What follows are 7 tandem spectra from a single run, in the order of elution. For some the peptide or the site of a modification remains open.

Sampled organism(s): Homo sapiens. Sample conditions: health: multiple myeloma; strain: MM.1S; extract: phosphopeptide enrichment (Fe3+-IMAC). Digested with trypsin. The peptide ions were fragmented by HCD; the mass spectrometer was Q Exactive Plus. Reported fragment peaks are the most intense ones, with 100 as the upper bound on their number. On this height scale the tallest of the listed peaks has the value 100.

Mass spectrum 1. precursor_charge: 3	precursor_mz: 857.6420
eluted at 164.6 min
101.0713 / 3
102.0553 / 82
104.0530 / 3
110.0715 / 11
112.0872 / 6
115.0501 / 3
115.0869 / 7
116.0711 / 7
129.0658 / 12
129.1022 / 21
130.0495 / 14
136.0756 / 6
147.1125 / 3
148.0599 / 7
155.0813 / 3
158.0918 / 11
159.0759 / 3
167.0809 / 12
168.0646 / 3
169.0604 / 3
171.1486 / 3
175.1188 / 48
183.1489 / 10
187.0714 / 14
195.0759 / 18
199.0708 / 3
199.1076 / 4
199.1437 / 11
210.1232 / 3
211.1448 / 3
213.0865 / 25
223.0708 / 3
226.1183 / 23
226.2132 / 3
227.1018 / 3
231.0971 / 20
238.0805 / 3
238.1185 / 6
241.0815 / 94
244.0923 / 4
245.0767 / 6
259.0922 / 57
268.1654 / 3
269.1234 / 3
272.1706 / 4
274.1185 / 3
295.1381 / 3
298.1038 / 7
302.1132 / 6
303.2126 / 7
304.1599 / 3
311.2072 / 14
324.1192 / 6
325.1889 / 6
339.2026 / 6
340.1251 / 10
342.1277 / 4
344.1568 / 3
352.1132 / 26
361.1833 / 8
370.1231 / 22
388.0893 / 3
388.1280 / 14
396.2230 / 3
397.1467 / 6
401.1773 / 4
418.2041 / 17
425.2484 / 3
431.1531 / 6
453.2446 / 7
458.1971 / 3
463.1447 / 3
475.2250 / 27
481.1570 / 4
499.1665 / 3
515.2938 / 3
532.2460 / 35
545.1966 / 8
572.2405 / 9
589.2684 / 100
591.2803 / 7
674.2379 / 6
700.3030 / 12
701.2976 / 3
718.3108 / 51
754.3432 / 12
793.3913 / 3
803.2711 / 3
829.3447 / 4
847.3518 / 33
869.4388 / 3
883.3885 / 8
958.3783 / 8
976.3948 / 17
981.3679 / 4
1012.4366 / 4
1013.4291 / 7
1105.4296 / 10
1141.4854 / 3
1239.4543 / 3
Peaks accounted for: [(175.12, "y1"), (304.16, "y2"), (361.18, "y3"), (418.20, "y4"), (475.23, "y5"), (238.12, "y5 2+"), (532.25, "y6"), (589.27, "y7"), (295.14, "y7 2+"), (718.31, "y8"), (847.35, "y9"), (976.39, "y10"), (1105.43, "y11"), (129.07, "b2"), (226.12, "b3"), (339.20, "b4"), (396.22, "b5"), (453.24, "b6"), (158.09, "y1-NH3"), (344.16, "y3-NH3"), (401.18, "y4-NH3"), (458.20, "y5-NH3"), (572.24, "y7-NH3"), (700.30, "y8-H2O"), (829.34, "y9-H2O"), (958.38, "y10-H2O"), (981.37, "b10-H3PO4"), (1239.45, "b12-H3PO4"), (101.07, "a2"), (311.21, "a4"), (425.25, "a6"), (115.05, "internal-GG"), (155.08, "internal-GP"), (159.08, "internal-EG-CO"), (169.06, "internal-EG-H2O"), (183.15, "internal-PL-CO"), (187.07, "internal-EG"), (211.14, "internal-PL"), (231.10, "internal-EE-CO"), (241.08, "internal-EE-H2O"), (244.09, "internal-EGG"), (259.09, "internal-EE"), (268.17, "internal-GPL"), (325.19, "internal-GPLG"), (102.06, "immonium E"), (112.09, "immonium R-NH3"), (136.08, "immonium Y")]
Shortlist:
* AGPLGGS[Phospho]S[Phospho]YEEEEEEEEGGGGGER (55%)
* AGPLGGS[Phospho]SY[Phospho]EEEEEEEEGGGGGER (20%)
* AGPLGGSS[Phospho]Y[Phospho]EEEEEEEEGGGGGER (20%)
Species: Homo sapiens | Neutral mass: 2569.904 Da

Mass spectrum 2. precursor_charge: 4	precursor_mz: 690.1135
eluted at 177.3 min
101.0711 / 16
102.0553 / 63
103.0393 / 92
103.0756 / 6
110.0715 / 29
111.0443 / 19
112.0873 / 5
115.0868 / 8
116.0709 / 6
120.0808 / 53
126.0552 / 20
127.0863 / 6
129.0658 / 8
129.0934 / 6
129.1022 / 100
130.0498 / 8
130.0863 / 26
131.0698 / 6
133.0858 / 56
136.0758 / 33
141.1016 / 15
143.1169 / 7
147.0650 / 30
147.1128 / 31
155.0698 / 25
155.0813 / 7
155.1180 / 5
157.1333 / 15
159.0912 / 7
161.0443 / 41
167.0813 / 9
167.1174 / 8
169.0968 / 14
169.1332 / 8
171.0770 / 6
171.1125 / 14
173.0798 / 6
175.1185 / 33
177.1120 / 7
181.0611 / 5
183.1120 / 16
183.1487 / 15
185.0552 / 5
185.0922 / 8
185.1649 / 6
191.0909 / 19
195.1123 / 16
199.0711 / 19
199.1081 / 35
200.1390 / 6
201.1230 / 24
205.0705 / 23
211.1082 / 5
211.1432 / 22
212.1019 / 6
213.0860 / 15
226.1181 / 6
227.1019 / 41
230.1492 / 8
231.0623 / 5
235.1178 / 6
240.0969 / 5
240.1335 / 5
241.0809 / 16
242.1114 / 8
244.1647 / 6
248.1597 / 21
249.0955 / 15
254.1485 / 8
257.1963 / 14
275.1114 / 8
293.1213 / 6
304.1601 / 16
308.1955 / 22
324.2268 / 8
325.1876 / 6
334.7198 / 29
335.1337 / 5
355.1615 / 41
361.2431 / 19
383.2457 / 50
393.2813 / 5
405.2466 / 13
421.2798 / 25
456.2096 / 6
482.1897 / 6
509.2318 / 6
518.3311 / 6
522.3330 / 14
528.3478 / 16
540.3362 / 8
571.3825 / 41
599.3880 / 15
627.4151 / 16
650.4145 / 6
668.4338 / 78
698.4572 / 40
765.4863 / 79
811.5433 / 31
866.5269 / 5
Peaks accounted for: [(147.11, "y1"), (248.16, "y2"), (361.24, "y3"), (571.38, "y5"), (668.43, "y6"), (334.72, "y6 2+"), (765.49, "y7"), (383.25, "y7 2+"), (866.53, "y8"), (257.20, "b2"), (129.10, "b2 2+"), (528.35, "b5"), (627.42, "b6"), (698.46, "b7"), (811.54, "b8"), (130.09, "y1-NH3"), (230.15, "y2-H2O"), (116.07, "y2-NH3 2+"), (650.41, "y6-H2O"), (308.20, "internal-PPL"), (324.23, "internal-PLL"), (355.16, "internal-PEQ"), (405.25, "internal-PPPL"), (421.28, "internal-PPLL"), (456.21, "internal-PEQT"), (518.33, "internal-PPPLL"), (101.07, "immonium Q"), (102.06, "immonium E")]
Shortlist:
* KKASLVALPEQTAS[Phospho]EEETPPPLLTK (45%)
* KKASLVALPEQT[Phospho]ASEEETPPPLLTK (35%)
* KKASLVALPEQTASEEET[Phospho]PPPLLTK (15%)
Species: Homo sapiens | Neutral mass: 2756.425 Da

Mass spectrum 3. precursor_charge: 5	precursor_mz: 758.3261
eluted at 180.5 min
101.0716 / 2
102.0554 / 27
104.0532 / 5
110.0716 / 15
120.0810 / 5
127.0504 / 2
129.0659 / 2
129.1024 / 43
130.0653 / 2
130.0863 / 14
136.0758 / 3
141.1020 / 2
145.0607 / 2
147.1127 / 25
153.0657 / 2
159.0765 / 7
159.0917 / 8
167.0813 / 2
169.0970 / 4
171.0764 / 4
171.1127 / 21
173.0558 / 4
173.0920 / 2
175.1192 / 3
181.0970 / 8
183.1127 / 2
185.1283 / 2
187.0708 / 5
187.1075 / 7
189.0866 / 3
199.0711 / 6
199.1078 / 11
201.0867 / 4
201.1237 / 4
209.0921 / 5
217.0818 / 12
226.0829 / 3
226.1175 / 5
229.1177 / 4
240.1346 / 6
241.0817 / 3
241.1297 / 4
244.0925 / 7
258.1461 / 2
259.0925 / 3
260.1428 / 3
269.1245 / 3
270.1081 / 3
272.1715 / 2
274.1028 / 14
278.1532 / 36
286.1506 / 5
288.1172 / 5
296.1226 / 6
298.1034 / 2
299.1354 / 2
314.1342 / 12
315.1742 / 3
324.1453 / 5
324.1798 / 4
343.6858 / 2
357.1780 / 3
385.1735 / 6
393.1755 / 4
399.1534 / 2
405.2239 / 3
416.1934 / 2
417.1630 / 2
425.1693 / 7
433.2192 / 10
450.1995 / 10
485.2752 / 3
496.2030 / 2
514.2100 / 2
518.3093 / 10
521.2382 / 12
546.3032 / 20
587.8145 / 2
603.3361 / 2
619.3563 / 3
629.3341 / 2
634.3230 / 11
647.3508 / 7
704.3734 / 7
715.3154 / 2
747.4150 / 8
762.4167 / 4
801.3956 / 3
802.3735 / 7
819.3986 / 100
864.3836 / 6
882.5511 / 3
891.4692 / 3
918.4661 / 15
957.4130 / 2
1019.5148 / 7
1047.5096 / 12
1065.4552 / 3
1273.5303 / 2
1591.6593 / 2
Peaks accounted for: [(147.11, "y1"), (278.15, "y2"), (393.18, "y3"), (450.20, "y4"), (521.24, "y5"), (634.32, "y6"), (762.42, "y7"), (286.15, "b2"), (433.22, "b3"), (546.30, "b4"), (647.35, "b5"), (324.18, "b5 2+"), (704.37, "b6"), (819.40, "b7"), (918.47, "b8"), (1047.51, "b9"), (129.10, "y1-H2O"), (130.09, "y1-NH3"), (260.14, "y2-H2O"), (864.38, "y15-H3PO4 2+"), (957.41, "y16-H3PO4 2+"), (1065.46, "y18-H3PO4 2+"), (1273.53, "y22-H3PO4 2+"), (269.12, "b2-NH3"), (416.19, "b3-NH3"), (629.33, "b5-H2O"), (315.17, "b5-H2O 2+"), (343.69, "b6-H2O 2+"), (801.40, "b7-H2O"), (802.37, "b7-NH3"), (405.22, "a3"), (518.31, "a4"), (619.36, "a5"), (1019.51, "a9"), (101.07, "internal-AG-CO"), (129.07, "internal-AG"), (145.06, "internal-GD-CO"), (159.08, "internal-TG"), (171.11, "internal-PT-CO"), (173.06, "internal-GD"), (173.09, "internal-AE-CO"), (181.10, "internal-PT-H2O"), (185.13, "internal-LA"), (187.07, "internal-DA"), (189.09, "internal-TD-CO"), (199.07, "internal-TD-H2O"), (199.11, "internal-PT"), (201.09, "internal-AE"), (201.12, "internal-VE-CO"), (217.08, "internal-TD"), (226.08, "internal-EN-H2O"), (229.12, "internal-VE"), (240.13, "internal-EK-H2O"), (241.08, "internal-EE-H2O"), (244.09, "internal-EN"), (258.15, "internal-EK"), (259.09, "internal-EE"), (270.11, "internal-TDA-H2O"), (274.10, "internal-TGD"), (288.12, "internal-TDA"), (296.12, "internal-PTD-H2O"), (314.13, "internal-PTD"), (324.15, "internal-WH"), (357.18, "internal-LAGD"), (385.17, "internal-PTDA"), (417.16, "internal-TDAE"), (514.21, "internal-PTDAE"), (102.06, "immonium E"), (104.05, "immonium M"), (110.07, "immonium H"), (120.08, "immonium F"), (159.09, "immonium W")]
Shortlist:
* REFITGDVEPTDAESEWHS[Phospho]ENEEEEKLAGDMK (90%)
* REFITGDVEPTDAES[Phospho]EWHSENEEEEKLAGDMK (5%)
Precursor error: +1.6 ppm | Species: Homo sapiens | Neutral mass: 3786.594 Da

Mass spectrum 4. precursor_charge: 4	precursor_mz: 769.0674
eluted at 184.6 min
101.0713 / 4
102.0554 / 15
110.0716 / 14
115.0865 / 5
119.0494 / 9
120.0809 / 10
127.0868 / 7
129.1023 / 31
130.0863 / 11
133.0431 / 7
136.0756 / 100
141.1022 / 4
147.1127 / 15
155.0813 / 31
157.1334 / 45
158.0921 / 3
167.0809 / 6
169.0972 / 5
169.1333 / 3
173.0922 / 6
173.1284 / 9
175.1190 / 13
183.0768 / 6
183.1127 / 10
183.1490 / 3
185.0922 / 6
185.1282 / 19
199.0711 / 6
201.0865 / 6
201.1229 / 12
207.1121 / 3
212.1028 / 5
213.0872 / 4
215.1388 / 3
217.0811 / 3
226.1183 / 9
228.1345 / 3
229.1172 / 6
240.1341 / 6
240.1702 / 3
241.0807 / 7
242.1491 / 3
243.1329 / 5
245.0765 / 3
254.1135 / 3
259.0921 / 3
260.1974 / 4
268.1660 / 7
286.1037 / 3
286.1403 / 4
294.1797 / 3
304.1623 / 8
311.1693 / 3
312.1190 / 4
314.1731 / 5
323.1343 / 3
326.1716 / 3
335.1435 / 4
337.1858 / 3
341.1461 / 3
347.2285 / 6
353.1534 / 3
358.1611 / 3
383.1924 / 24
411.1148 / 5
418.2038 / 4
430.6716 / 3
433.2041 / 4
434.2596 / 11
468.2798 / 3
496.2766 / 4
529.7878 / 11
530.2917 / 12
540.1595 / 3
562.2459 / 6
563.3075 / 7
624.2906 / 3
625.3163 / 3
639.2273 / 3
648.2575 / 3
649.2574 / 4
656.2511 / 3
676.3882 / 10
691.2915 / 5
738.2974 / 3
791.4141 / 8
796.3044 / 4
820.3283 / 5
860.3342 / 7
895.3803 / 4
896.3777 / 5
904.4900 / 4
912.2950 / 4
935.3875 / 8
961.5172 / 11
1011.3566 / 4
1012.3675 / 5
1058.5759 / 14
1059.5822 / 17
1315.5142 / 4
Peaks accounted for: [(175.12, "y1"), (304.16, "y2"), (433.20, "y3"), (562.25, "y4"), (691.29, "y5"), (820.33, "y6"), (185.13, "b2"), (314.17, "b3"), (158.09, "y1-NH3"), (157.13, "a2"), (101.07, "immonium Q"), (102.06, "immonium E"), (110.07, "immonium H"), (133.04, "immonium C(cam)")]
Shortlist:
* ALEAAS[Phospho]LSQHPPSLC[Carbamidomethyl]IS[Phospho]DSEEEEEER (20%)
* ALEAAS[Phospho]LSQHPPSLC[Carbamidomethyl]ISDS[Phospho]EEEEEER (20%)
* ALEAAS[Phospho]LSQHPPS[Phospho]LC[Carbamidomethyl]ISDSEEEEEER (10%)
* ALEAASLS[Phospho]QHPPSLC[Carbamidomethyl]IS[Phospho]DSEEEEEER (10%)
Neutral mass: 3072.240 Da

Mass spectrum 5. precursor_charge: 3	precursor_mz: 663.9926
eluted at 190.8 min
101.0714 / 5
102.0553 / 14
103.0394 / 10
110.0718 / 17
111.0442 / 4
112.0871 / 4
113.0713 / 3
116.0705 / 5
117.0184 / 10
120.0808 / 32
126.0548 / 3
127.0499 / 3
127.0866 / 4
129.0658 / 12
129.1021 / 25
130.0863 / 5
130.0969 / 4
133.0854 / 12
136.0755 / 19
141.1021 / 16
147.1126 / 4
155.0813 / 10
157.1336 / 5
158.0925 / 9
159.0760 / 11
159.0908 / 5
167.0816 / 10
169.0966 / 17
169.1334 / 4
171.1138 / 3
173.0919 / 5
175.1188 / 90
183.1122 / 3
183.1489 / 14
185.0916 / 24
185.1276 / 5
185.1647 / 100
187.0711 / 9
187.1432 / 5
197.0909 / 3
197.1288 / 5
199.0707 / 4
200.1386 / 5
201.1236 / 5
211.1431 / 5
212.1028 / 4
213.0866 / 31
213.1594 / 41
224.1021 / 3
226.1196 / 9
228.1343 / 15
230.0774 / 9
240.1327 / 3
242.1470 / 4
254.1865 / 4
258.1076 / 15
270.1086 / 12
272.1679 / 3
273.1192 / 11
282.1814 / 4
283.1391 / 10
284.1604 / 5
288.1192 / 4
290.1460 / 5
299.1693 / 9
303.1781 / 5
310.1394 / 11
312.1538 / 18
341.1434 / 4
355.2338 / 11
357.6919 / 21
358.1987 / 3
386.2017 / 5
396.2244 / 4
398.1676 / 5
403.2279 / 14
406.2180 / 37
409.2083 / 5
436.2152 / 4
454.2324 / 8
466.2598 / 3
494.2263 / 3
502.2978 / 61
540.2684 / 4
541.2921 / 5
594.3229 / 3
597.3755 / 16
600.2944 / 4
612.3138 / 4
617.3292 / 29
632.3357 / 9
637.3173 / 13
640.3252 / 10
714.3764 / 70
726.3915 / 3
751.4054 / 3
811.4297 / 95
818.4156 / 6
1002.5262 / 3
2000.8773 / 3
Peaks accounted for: [(175.12, "y1"), (290.15, "y2"), (403.23, "y3"), (502.30, "y4"), (617.33, "y5"), (714.38, "y6"), (357.69, "y6 2+"), (811.43, "y7"), (406.22, "y7 2+"), (213.16, "b2"), (158.09, "y1-NH3"), (273.12, "y2-NH3"), (386.20, "y3-NH3"), (600.29, "y5-NH3"), (185.16, "a2"), (101.07, "internal-AG-CO"), (129.07, "internal-AG"), (157.13, "internal-LA-CO"), (159.08, "internal-GE-CO"), (185.09, "internal-DP-CO"), (185.13, "internal-LA"), (187.07, "internal-GE"), (213.09, "internal-DP"), (230.08, "internal-ND"), (258.11, "internal-AGE"), (270.11, "internal-GET-H2O"), (288.12, "internal-GET"), (310.14, "internal-DPP"), (312.15, "internal-PDV"), (409.21, "internal-PPDV"), (540.27, "internal-PDVLD"), (637.32, "internal-PPDVLD"), (102.06, "immonium E"), (112.09, "immonium R-NH3")]
Shortlist:
* VLAGETLS[Phospho]VNDPPDVLDR (70%)
* VLAGET[Phospho]LSVNDPPDVLDR (20%)
Species: Homo sapiens | Neutral mass: 1988.956 Da

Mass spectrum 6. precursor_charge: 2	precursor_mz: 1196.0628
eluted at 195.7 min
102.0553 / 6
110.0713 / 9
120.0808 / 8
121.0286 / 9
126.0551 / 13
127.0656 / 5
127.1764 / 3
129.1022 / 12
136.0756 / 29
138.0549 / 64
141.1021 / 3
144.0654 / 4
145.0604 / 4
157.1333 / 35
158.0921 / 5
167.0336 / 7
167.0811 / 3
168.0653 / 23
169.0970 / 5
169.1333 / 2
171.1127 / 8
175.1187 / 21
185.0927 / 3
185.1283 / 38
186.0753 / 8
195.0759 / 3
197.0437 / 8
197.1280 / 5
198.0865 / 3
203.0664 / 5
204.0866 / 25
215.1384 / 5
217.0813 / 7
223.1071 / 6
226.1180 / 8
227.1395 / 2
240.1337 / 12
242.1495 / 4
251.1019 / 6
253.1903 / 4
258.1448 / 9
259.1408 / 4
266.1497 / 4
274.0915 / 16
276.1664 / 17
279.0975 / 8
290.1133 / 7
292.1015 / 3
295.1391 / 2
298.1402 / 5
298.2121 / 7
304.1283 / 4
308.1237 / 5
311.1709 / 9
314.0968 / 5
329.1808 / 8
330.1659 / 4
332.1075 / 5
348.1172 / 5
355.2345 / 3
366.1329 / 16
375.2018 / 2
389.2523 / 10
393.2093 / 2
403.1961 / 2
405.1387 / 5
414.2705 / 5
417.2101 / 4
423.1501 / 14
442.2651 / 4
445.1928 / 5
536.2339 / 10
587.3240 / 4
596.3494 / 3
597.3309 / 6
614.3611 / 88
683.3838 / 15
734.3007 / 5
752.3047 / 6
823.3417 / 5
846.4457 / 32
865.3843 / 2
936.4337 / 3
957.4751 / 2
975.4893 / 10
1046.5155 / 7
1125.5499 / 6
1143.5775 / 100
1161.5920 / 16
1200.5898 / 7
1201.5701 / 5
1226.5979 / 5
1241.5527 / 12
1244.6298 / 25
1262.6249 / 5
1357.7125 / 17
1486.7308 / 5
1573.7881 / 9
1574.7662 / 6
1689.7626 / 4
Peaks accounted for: [(175.12, "y1"), (276.17, "y2"), (389.25, "y3"), (614.36, "y5"), (1241.55, "y10"), (185.13, "b2"), (298.21, "b3"), (355.23, "b4"), (442.27, "b5"), (936.43, "b9"), (158.09, "y1-NH3"), (259.14, "y2-NH3"), (596.35, "y5-H2O"), (597.33, "y5-NH3"), (683.38, "y6-H3PO4"), (846.45, "y7-H3PO4"), (975.49, "y8-H3PO4"), (1046.52, "y9-H3PO4"), (1143.58, "y10-H3PO4"), (1244.63, "y11-H3PO4"), (1357.71, "y12-H3PO4"), (1573.79, "y14-H3PO4"), (587.32, "b6-H2O"), (157.13, "a2"), (414.27, "a5"), (141.10, "internal-PA-CO"), (145.06, "internal-GS"), (169.10, "internal-PA"), (171.11, "internal-LG"), (197.13, "internal-LT-H2O"), (203.07, "internal-DS"), (215.14, "internal-LT"), (217.08, "internal-SE"), (223.11, "internal-SY-CO"), (226.12, "internal-PQ"), (240.13, "internal-LGS-H2O"), (242.15, "internal-QL"), (251.10, "internal-SY"), (258.14, "internal-LGS"), (279.10, "internal-YD"), (290.11, "internal-GSY-H2O"), (298.14, "internal-PAE"), (308.12, "internal-GSY"), (314.10, "internal-DSE-H2O"), (330.17, "internal-SEL"), (332.11, "internal-DSE"), (423.15, "internal-GSYD"), (445.19, "internal-DSEL"), (102.06, "immonium E"), (136.08, "immonium Y")]
Shortlist:
* AILGSYDSELTPAEYS[Phospho]PQLTR (99%)
Precursor error: +2.8 ppm | Species: Homo sapiens | Neutral mass: 2390.111 Da

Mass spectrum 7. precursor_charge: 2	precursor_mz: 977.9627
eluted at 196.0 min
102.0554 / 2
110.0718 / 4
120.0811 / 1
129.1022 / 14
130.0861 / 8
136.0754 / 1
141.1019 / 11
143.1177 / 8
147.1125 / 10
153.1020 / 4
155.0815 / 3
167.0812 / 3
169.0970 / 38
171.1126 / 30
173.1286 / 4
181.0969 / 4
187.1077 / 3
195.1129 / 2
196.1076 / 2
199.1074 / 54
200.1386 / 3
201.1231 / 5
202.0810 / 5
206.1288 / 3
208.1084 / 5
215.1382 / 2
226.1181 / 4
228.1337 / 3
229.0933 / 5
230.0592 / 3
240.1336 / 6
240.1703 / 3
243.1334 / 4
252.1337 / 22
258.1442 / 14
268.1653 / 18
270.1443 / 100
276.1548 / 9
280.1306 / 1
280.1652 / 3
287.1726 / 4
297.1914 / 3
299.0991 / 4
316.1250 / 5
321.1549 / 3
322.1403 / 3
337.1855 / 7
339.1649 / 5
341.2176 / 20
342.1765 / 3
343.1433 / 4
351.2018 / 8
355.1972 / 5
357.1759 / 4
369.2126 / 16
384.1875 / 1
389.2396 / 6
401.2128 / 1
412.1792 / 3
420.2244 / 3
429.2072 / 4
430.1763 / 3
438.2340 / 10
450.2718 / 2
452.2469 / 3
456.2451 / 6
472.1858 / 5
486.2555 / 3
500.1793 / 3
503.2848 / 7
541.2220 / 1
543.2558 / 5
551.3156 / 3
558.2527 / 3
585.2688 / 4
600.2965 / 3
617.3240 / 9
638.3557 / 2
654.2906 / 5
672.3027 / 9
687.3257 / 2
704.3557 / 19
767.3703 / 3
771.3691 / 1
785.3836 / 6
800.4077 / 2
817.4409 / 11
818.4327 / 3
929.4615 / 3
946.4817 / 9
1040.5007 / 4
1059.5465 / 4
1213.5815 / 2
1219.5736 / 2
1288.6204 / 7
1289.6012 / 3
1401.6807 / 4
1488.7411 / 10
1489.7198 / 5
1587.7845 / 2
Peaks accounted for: [(147.11, "y1"), (276.15, "y2"), (389.24, "y3"), (503.28, "y4"), (617.32, "y5"), (704.36, "y6"), (817.44, "y7"), (946.48, "y8"), (199.11, "b2"), (270.14, "b3"), (369.21, "b4"), (456.25, "b5"), (129.10, "y1-H2O"), (130.09, "y1-NH3"), (258.14, "y2-H2O"), (486.26, "y4-NH3"), (600.30, "y5-NH3"), (687.33, "y6-NH3"), (800.41, "y7-NH3"), (929.46, "y8-NH3"), (1288.62, "y11-H3PO4"), (1488.74, "y13-H3PO4"), (181.10, "b2-H2O"), (252.13, "b3-H2O"), (351.20, "b4-H2O"), (438.23, "b5-H2O"), (551.32, "b6-H2O"), (638.36, "b7-H3PO4"), (1040.50, "b10-H3PO4"), (171.11, "a2"), (341.22, "a4"), (141.10, "internal-PA-CO"), (169.10, "internal-PA"), (173.13, "internal-SI-CO"), (187.11, "internal-VS"), (200.14, "internal-NL-CO"), (201.12, "internal-SI"), (202.08, "internal-SN"), (215.14, "internal-LE-CO"), (228.13, "internal-NL"), (229.09, "internal-NN"), (243.13, "internal-LE"), (268.17, "internal-PAV"), (316.13, "internal-SNN"), (339.16, "internal-NLE-H2O"), (342.18, "internal-NNL"), (355.20, "internal-PAVS"), (357.18, "internal-NLE"), (429.21, "internal-LSNN"), (102.06, "immonium E")]
Shortlist:
* TPAVSIS[Phospho]C[Carbamidomethyl]LELSNNLEK (98%)
Precursor error: -0.5 ppm | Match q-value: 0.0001 | Species: Homo sapiens | Neutral mass: 1953.911 Da